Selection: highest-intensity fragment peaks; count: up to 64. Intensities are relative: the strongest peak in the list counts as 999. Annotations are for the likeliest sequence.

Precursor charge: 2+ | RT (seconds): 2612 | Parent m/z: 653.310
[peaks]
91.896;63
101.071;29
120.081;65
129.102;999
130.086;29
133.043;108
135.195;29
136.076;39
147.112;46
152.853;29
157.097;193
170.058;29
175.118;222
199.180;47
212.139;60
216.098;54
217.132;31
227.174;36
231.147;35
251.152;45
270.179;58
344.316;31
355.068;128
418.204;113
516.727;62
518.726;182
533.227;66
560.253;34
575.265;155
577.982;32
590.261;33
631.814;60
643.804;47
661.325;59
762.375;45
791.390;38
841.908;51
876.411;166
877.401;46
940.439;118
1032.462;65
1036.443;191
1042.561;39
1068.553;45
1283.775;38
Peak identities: 175.118 y1 | 418.204 y3 | 533.227 y4 | 661.325 y5 | 762.375 y6 | 876.411 y7 | 1036.443 y8 | 518.726 y8(2+) | 575.265 y9(2+) | 157.097 b1 | 270.179 b2 | 129.102 a1 | 216.098 int NT | 133.043 C(cam) immonium
Putative IDs: {"[Carbamyl]-IIC[Carbamidomethyl]NTKDNER": "high, 90%"}
PTMs: carbamylation on the N-terminus and carbamidomethylation on C3
Elemental formula: C51H88N18O20S
Calculated mass: 1304.6143 Da
Explained intensity: 64%
Protein: Thioredoxin reductase 1, cytoplasmic (TXNRD1, Q16881)
Residues: 575-584
Species: Homo sapiens
Precursor neutral mass: 1304.605 Da
Order not shown by the fragments: N8-E9

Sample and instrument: In terms of species, the sample is from Homo sapiens. Sample details: material: cultured cells; fraction: HILIC fraction 12. Cleavage enzyme: trypsin. Fragmentation was done with HCD.